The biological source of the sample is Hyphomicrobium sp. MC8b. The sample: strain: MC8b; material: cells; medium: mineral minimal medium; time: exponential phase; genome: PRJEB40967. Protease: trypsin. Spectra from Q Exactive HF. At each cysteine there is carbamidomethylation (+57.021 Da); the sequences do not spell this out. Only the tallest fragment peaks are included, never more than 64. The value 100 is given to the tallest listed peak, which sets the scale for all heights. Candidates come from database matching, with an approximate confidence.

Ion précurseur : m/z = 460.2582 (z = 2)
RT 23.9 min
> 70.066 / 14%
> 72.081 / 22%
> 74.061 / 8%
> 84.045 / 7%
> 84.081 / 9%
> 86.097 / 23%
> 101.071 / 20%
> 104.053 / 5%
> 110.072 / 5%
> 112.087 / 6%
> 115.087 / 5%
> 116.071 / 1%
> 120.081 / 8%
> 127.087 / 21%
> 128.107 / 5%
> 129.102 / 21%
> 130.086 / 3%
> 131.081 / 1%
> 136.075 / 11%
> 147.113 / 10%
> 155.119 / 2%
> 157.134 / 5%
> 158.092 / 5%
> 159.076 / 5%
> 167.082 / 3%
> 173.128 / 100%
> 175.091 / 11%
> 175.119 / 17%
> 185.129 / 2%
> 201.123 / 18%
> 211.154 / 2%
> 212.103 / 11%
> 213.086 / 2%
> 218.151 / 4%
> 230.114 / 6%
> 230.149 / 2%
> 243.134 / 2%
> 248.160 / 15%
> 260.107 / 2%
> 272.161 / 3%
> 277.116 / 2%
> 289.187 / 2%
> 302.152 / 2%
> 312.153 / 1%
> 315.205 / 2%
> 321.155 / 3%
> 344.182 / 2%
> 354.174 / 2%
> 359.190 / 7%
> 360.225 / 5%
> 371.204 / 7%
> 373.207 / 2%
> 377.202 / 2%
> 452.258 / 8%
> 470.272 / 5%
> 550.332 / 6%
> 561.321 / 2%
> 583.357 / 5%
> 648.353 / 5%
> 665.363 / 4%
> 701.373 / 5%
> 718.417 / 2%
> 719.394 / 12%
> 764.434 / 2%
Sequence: TVASALETK
Confidence in the match: 99%
Formula: C39H70N10O15; Calculated monoisotopic mass: 918.5022 Da; Explained intensity: 60%; Bonds covered: 6 of 8; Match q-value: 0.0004; Source protein: Acetyltransferase (SAMN04488557_2249, A0A1I7NI23); Protein positions: 487-495; Observed mass: 918.502 Da; Residues whose order the peaks leave open: T1-V2, A5-L6
Peak labels:
ion	m/z
immonium V	72.081
a1	74.061
immonium E-H2O	84.045
immonium K-NH3	84.081
immonium L/I	86.097
y1-H2O	129.102
y1-NH3	130.086
int AS-CO	131.081
y1	147.113
int AL-CO	157.134
int AS	159.076
a2	173.128
int AL	185.129
b2	201.123
int ASA-H2O	212.103
int ASA	230.114
y2-H2O	230.149
int LE	243.134
y2	248.160
b3	272.161
int LET	344.182
b4	359.190
y3	377.202
y5	561.321
y6	648.353
y7-H2O	701.373
y7	719.394